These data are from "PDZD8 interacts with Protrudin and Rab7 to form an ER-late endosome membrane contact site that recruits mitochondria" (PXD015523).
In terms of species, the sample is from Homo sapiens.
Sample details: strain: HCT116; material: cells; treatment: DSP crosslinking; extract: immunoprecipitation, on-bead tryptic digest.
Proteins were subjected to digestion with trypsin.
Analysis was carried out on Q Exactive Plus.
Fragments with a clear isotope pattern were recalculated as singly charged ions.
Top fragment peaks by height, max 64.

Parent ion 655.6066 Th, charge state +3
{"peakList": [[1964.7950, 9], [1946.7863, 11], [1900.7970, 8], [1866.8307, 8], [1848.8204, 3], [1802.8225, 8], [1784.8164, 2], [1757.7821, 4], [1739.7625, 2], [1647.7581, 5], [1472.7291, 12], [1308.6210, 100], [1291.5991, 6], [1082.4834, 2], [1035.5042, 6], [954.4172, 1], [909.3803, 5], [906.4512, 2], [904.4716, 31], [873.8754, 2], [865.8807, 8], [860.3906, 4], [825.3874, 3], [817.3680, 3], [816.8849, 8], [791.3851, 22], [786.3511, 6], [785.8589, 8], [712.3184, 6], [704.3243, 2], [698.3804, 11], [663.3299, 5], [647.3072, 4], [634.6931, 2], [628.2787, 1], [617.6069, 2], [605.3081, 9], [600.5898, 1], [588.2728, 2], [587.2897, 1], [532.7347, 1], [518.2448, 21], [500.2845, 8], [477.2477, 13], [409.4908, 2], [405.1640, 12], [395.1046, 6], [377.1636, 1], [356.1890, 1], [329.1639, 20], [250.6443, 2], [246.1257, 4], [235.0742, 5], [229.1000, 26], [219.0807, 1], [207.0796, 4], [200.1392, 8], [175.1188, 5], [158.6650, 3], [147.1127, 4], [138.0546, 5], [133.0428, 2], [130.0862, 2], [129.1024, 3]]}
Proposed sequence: M[Oxidation]SC[Carbamidomethyl]FSRPSMS[Phospho]PTPLDR [0.75] or M[Oxidation]SC[Carbamidomethyl]FSRPS[Phospho]MSPTPLDR [0.05] or anything else [0.20]
Protein match: Serine/arginine repetitive matrix protein 2 (SRRM2, Q9UQ35)
Location: 2114-2129
Neutral mass: 1963.798 Da
Assigned peaks, assuming the first:
- 133.04: imm C(cam)
- 175.12: y1
- 207.08: a2
- 235.07: b2
- 250.64: y4++
- 395.10: b3
- 500.28: y4
- 663.33: y12-H3PO4++
- 698.38: y6
- 712.32: y12++
- 785.86: y13++
- 816.88: y14-H3PO4++
- 860.39: y15-H3PO4++
- 865.88: y14++
- 909.38: y15++
- 1472.73: y13-H3PO4
- 1964.80: p